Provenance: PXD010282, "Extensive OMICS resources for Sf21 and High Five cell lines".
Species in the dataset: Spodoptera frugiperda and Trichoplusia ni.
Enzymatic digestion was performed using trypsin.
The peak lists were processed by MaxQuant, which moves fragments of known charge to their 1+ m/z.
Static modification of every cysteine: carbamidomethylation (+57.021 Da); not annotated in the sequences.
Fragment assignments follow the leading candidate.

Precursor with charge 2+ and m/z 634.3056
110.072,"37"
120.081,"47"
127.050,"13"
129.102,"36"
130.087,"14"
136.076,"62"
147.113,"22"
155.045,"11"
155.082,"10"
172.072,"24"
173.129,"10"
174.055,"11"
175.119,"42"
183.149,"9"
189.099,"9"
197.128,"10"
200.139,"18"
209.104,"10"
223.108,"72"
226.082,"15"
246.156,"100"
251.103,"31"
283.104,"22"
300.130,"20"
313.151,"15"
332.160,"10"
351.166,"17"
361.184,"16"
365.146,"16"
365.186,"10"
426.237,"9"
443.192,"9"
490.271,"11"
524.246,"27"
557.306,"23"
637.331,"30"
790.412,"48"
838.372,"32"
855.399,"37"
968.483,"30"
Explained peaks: imm(Y) = 136.076; b2-NH3 = 155.045; b2 = 172.072; y1 = 175.119; y2 = 246.156; b3-NH3 = 283.104; b3 = 300.130; internal-LW(diox) = 332.160; y3 = 361.184; y4 = 524.246; y5 = 637.331; y6-NH3 = 838.372; y6 = 855.399; y7 = 968.483
Best hit: GNQLW(diox)IYDAR (confidence 0.90)
Modified residues: dioxidation on W5
Theoretical neutral mass: 1266.5993 Da
Error: -2.1 ppm
Matched intensity: 46%
Bonds covered: 8 of 9
Order not shown by the fragments: G1-N2